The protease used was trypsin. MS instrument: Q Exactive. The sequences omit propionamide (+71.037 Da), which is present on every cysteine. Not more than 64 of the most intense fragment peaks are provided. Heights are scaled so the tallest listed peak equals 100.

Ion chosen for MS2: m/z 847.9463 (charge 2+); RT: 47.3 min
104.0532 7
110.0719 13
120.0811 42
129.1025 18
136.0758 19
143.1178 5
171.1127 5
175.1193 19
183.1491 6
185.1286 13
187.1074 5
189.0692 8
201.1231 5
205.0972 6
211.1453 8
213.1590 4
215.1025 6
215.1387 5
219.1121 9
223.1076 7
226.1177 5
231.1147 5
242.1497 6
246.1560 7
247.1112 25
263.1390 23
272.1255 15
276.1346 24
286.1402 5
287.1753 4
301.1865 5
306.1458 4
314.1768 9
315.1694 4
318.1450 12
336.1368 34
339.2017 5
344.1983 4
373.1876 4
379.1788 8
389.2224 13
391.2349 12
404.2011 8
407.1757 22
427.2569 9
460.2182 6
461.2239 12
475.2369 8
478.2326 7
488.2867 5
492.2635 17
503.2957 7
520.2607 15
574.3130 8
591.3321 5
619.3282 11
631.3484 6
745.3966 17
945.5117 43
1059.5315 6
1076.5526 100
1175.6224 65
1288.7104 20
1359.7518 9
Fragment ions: imm. M (104.0532), imm. F (120.0811), int. GI-CO (143.1178), int. GI (171.1127), y1 (175.1193), int. AL (185.1286), b2 (189.0692), int. VT (201.1231), int. GF (205.0972), int. LV (213.1590), int. FA (219.1121), int. VM (231.1147), int. GIA (242.1497), y2 (246.1560), int. GFA (276.1346), int. VTN (315.1694), b3 (336.1368), int. LVM (344.1983), a4 (379.1788), int. GFAL (389.2224), b4 (407.1757), a5 (492.2635), y5 (503.2957), b5 (520.2607), a6 (591.3321), b6 (619.3282), y6 (631.3484), y7 (745.3966), y9 (945.5117), y10-NH3 (1059.5315), y10 (1076.5526), y11 (1175.6224), y12 (1288.7104), y13 (1359.7518)
Candidate: MGFALVMVTNQSGIAR (90%)
Mods: none
Elemental formula: C73H123N21O21S2
Monoisotopic mass: 1693.8644 Da
Bonds covered: 11 of 15
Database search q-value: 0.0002
Precursor neutral mass: 1693.878 Da
Order taken from the database: M1-G2, V8-T9, S12-I14